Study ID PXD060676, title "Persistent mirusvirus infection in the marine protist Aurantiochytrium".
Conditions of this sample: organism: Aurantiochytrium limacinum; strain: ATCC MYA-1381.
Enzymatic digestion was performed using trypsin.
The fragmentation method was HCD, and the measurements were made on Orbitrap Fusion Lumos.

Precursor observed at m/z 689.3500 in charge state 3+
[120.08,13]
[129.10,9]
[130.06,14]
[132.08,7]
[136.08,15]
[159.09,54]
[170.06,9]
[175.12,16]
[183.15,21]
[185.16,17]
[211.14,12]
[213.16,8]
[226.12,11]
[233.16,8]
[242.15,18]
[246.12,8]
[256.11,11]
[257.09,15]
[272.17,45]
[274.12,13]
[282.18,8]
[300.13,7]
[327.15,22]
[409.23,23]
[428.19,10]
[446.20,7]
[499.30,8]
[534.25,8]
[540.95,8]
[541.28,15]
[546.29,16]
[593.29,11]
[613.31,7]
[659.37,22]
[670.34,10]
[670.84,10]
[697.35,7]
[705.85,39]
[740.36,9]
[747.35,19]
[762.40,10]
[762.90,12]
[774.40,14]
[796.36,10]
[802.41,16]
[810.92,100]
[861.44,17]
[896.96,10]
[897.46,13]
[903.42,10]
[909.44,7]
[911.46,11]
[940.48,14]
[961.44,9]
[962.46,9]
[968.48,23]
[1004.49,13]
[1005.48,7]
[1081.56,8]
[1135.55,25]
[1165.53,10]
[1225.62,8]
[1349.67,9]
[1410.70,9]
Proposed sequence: WSATPIANGSLGHDIHHPR
Conf.: 99%
Other possibilities: n/a
Modifications: none; Chemical formula: C91H136N30O26; Error: +1.9 ppm; Matched intensity: 66%; Bond coverage: 17 of 18; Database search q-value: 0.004; Neutral mass: 2065.028 Da; Stretches of unproven order: G9-S10
Fragment annotation: 159.09: imm. W | 175.12: y1 | 183.15: int PI-CO | 211.14: int PI | 246.12: a2 | 256.11: b2-H2O | 272.17: y2 | 274.12: b2 | 282.18: int PIA | 327.15: b3-H2O | 409.23: y3 | 428.19: b4-H2O | 446.20: b4 | 541.28: y9 2+ | 546.29: y4 | 613.31: y11 2+ | 659.37: y5 | 670.34: y12 2+ | 670.84: y12 2+ 13C | 697.35: y13-NH3 2+ | 705.85: y13 2+ | 762.40: y14 2+ | 762.90: y14 2+ 13C | 774.40: y6 | 802.41: y15-NH3 2+ | 810.92: y15 2+ | 861.44: y16 2+ | 896.96: y17 2+ | 897.46: y17 2+ 13C | 911.46: y7 | 940.48: y18 2+ | 968.48: y8 | 1081.56: y9 | 1225.62: y11 | 1410.70: y13